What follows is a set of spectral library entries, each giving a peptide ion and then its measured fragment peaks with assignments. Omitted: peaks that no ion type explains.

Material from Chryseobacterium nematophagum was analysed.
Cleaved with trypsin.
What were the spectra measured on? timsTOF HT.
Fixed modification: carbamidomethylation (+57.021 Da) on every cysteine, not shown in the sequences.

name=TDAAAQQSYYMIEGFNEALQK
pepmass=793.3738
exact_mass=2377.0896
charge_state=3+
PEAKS
• 906.465 → 10000 <y8+>
• 1099.465 → 5898 <b10+>
• 702.375 → 2445 <y6+>
• 936.408 → 1978 <b9+>
• 755.332 → 1893 <b8-H2O+>
• 1035.519 → 1842 <y9+>
• 640.321 → 1769 <y11++>
• 1230.497 → 1197 <b11+>
• 288.116 → 1103 <b3+>
• 631.816 → 978 <y11-NH3++>
• 773.343 → 936 <b8+>
• 849.444 → 926 <y7+>
• 459.289 → 822 <y4+>
• 889.440 → 801 <y8-NH3+>
Assignment confidence: firm

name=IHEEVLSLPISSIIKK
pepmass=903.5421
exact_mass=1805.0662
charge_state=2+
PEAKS
• 1806.080 → 10000 <precursor+>
• 885.572 → 999 <y8+>
• 608.303 → 807 <b5+>
• 1692.985 → 586 <y15+>
• 721.383 → 565 <b6+>
• 1198.771 → 366 <y11+>
• 509.235 → 333 <b4+>
• 778.471 → 311 <y14++>
• 998.665 → 255 <y9+>
• 921.506 → 230 <b8+>
• 808.417 → 197 <b7+>
• 1555.920 → 195 <y14+>
• 380.198 → 189 <b3+>
• 790.409 → 184 <b7-H2O+>
• 1085.693 → 184 <y10+>
• 1297.845 → 164 <y12+>
• 611.375 → 112 <internal-PISSII>
• 700.892 → 101 <b13-H2O++>
Assignment confidence: firm

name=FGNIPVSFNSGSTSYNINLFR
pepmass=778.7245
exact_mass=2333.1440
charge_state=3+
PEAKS
• 1902.940 → 10000 <y17+>
• 776.442 → 9355 <y6+>
• 1026.535 → 5811 <y8+>
• 319.140 → 4951 <b3+>
• 549.313 → 4724 <y4+>
• 662.399 → 2991 <y5+>
• 939.496 → 2693 <y7+>
• 432.228 → 2539 <b4+>
• 715.378 → 1061 <b7+>
• 943.453 → 1025 <y17-NH3++>
• 1214.612 → 870 <y10+>
• 628.340 → 734 <b6+>
• 632.308 → 734 <internal-PVSFNS>
Assignment confidence: firm

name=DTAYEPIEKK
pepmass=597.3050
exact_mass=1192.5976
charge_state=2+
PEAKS
• 614.386 → 10000 <y5+>
• 906.489 → 5830 <y7+>
• 977.530 → 5669 <y8+>
• 743.427 → 3923 <y6+>
• 725.420 → 1226 <y6-H2O+>
• 404.250 → 1058 <y3+>
• 453.756 → 923 <y7++>
• 588.294 → 916 <precursor-H2O++>
• 270.110 → 884 <b3-H2O+>
• 888.486 → 574 <y7-H2O+>
• 372.224 → 568 <y6++>
• 451.188 → 542 <b4+>
• 275.204 → 432 <y2+>
• 503.247 → 426 <internal-YEPI>
• 468.281 → 413 <internal-PIEK>
• 580.227 → 368 <b5+>
Assignment confidence: firm